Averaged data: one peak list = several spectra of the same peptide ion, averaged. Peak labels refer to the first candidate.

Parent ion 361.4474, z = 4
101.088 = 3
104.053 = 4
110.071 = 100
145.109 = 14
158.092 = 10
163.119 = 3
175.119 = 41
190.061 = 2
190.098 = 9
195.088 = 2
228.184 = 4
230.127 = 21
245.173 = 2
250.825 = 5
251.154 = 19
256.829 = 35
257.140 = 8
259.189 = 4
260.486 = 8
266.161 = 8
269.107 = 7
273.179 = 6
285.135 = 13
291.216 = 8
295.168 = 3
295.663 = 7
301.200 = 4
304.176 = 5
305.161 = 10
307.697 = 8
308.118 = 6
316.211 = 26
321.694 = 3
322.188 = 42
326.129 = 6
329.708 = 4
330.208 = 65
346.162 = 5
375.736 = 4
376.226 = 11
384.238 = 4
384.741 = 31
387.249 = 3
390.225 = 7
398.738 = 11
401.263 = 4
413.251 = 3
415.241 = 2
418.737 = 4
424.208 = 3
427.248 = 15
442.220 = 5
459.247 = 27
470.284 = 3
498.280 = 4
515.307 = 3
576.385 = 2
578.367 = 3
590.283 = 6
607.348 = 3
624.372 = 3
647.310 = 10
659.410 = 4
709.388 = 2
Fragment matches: 175.12 is y1 | 322.19 is y2 | 459.25 is y3 | 230.13 is y3^2 | 590.28 is y4 | 647.31 is y5 | 659.41 is b3 | 330.21 is b3^2 | 398.74 is b4^2 | 266.16 is b4^3 | 427.25 is b5^2 | 158.09 is y1-NH3 | 304.18 is y2-H2O | 305.16 is y2-NH3 | 442.22 is y3-NH3 | 321.69 is b3-NH3^2 | 390.23 is b4-NH3^2 | 418.74 is b5-NH3^2 | 245.17 is a1 | 195.09 is int HG | 257.14 is int HF-CO | 269.11 is int MH | 285.14 is int HF | 326.13 is int HGM | 387.25 is int K(+144.10)N | 104.05 is imm. M | 110.07 is imm. H | 145.11 is intact tag
Call: (+144.10)-QK(+144.10)NHGMHFR (secure)
Elemental formula: C57[13C]6H99N21[15N]2O14S; Theoretical neutral mass: 1441.7605 Da; Intensity explained: 64%; Source protein: Ribulose bisphosphate carboxylase large chain (rbcL, O03042); Species: Arabidopsis thaliana; Order not fixed by the main ion series: Q1-N3

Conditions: The sample material stems from Arabidopsis thaliana. Method used for fragmentation: HCD.